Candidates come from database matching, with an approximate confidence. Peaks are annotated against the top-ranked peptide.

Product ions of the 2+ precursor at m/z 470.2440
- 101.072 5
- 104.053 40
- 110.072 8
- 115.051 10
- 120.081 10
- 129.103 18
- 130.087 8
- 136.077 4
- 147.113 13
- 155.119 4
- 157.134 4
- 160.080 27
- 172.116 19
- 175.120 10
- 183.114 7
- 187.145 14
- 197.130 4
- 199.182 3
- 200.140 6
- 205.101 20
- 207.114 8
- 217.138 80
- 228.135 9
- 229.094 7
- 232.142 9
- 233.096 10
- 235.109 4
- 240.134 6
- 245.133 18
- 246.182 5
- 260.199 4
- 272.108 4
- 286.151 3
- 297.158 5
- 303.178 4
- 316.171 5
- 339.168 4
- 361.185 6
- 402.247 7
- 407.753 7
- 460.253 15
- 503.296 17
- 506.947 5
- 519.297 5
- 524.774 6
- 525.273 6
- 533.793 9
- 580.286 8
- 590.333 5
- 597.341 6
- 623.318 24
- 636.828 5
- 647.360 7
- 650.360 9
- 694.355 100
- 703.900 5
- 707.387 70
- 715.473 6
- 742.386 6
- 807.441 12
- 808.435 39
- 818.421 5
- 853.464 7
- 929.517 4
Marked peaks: 101.072 is Q immonium | 104.053 is M immonium | 120.081 is F immonium | 175.120 is y(1) | 205.101 is a(2) | 233.096 is b(2) | 272.108 is b(3)-H2O | 286.151 is y(2)-NH3 | 303.178 is y(2) | 402.247 is y(3) | 503.296 is y(4) | 650.360 is y(5) | 707.387 is y(6) | 808.435 is y(7)
Sequence: MTGFTVQR
Reliability: 99%
Chemical formula: C40H66N12O12S | Error: +9.6 ppm | Explained intensity: 31% | Backbone bonds with an ion: 7 of 7 | Precursor neutral mass: 938.473 Da | Order not shown by the fragments: none

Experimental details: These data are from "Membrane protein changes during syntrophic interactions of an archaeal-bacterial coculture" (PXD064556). The study's record names Nitratidesulfovibrio vulgaris str. Hildenborough and Methanococcus maripaludis S2. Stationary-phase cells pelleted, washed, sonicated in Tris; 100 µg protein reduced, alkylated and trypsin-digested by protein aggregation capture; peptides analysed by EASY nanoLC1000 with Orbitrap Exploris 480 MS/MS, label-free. Experimental condition: material: whole cells; medium: CCMA medium, anaerobic, 37 °C; time: stationary phase. The protease here was trypsin. For these measurements the instrument was Orbitrap Exploris 480 and fragmentation was done by HCD.